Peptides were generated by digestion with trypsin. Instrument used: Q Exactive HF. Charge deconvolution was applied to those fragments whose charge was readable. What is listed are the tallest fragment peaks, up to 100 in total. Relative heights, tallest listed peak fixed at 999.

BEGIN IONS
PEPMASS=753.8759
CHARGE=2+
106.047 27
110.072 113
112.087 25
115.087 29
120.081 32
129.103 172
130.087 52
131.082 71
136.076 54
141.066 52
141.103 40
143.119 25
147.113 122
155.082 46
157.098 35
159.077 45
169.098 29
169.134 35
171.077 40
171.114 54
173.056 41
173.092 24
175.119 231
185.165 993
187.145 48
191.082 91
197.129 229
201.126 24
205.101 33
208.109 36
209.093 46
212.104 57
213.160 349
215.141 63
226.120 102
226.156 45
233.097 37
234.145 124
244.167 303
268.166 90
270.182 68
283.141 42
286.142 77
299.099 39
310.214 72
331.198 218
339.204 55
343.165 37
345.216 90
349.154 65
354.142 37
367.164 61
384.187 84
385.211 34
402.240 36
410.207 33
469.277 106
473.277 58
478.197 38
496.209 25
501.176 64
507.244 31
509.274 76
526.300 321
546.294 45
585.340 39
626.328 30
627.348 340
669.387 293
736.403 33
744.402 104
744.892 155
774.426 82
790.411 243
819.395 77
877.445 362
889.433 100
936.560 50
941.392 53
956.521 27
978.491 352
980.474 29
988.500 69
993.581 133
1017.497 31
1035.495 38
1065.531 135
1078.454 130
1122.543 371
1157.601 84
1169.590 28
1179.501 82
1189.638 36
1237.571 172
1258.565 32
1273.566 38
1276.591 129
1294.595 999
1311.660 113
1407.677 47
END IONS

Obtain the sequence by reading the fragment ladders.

The neutral mass is 1505.737 Da for the 2+ precursor at m/z 753.8759.

y series, C-terminal residue first, counted from water plus a proton (19.018):
y1 147.113: +128.095 = K
y2 244.167: +97.054 = P
y4 469.277: +225.110 = a gap that could be P + Q
y5 526.300: +57.023 = G
y6 627.348: +101.048 = T
y7 790.411: +163.063 = Y
y8 877.445: +87.034 = S
y9 978.491: +101.046 = T
y10 1065.531: +87.040 = S
y11 1122.543: +57.012 = G
y12 1237.571: +115.028 = D
y13 1294.595: +57.024 = G
y14 1407.677: +113.082 = L/I
Last y ion to MH+: 99.07 = V

b series (read from the N-terminus; start 1.007, a proton):
b2 213.160: +212.153 = a gap that could be L/I + V
b3 270.182: +57.022 = G
b4 385.211: +115.029 = D

What the steps support is VLGDGSTSYTG<gap 225.110>PK; they leave the rest open. L = Leu or Ile.

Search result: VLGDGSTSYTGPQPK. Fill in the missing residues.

The gap of 225.110 is PQ, calculated 225.111.
Its calculated mass is 1505.736 Da, and the precursor gives 1505.737.

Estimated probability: 99%
Peak assignments: y1-H2O at 129.103; y1-NH3 at 130.087; TG-CO internal at 131.082; Imm-Y at 136.076; TG-H2O internal at 141.066; LG-CO internal at 143.119; y1 at 147.113; GP internal at 155.082; TG internal at 159.077; LG internal at 171.114; GD internal at 173.056; a2 at 185.165; b2 at 213.160; PQ internal at 226.120; y2-H2O at 226.156; y2 at 244.167; b3 at 270.182; GPQ internal at 283.141; LGD internal at 286.142; LGDG internal at 343.165; TGPQ internal at 384.187; b4 at 385.211; y4 at 469.277; y5-NH3 at 509.274; y5 at 526.300; y6 at 627.348; y7 at 790.411; y8 at 877.445; y9 at 978.491; y10 at 1065.531; y11 at 1122.543; y12 at 1237.571; y13-H2O at 1276.591; y13 at 1294.595; y14 at 1407.677